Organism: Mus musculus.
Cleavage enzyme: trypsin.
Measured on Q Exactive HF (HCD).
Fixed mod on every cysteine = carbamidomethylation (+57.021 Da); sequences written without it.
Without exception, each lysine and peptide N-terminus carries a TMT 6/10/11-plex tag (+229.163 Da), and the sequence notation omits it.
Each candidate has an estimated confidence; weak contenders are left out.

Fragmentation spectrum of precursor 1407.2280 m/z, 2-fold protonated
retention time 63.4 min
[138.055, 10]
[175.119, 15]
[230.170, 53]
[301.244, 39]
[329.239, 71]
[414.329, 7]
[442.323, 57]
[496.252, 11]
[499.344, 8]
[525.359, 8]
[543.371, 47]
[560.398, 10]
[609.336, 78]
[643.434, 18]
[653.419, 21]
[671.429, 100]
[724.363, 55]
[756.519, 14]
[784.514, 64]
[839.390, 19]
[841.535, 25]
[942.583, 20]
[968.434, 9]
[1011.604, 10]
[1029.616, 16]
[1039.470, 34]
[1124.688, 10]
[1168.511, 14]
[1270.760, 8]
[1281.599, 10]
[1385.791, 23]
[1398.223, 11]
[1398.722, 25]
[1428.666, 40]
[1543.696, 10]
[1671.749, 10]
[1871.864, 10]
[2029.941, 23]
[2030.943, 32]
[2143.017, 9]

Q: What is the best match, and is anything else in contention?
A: VLTQIGTSIQDFLEAEDDLSSFR (confidence 99%)

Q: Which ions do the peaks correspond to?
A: b4 at 671.429; y5 at 609.336; b1 at 329.239; b5 at 784.514; b2 at 442.323; y6 at 724.363; whole tag at 230.170; b3 at 543.371; y12 at 1428.666; a1 at 301.244; y9 at 1039.470; y18 13C at 2030.943; b6 at 841.535; precursor-NH3 2+ at 1398.722; b11 at 1385.791; y18 at 2029.941; b4-H2O at 653.419; b7 at 942.583; y7 at 839.390; a4 at 643.434; b8 at 1029.616; y1 at 175.119; y10 at 1168.511; a5 at 756.519; y4 at 496.252; precursor-H2O 2+ at 1398.223; b9-H2O at 1124.688; b8-H2O at 1011.604; y11 at 1281.599; y16 at 1871.864; y14 at 1671.749; y13 at 1543.696; y8 at 968.434; y19 at 2143.017; b10 at 1270.760; b3-H2O at 525.359; a2 at 414.329

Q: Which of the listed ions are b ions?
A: b1, b2, b3, b4, b5, b6, b7, b8, b10 and b11.

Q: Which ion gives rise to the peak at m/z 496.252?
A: The identity of the m/z 496.252 peak is y4: the last 4 residues (SSFR), charge 1+.

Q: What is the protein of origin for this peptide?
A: Periostin (Postn, Q62009), residues 231 to 253.

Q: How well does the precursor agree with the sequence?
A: The theoretical value, m/z 1407.2240, yields a relative error of +2.9 ppm.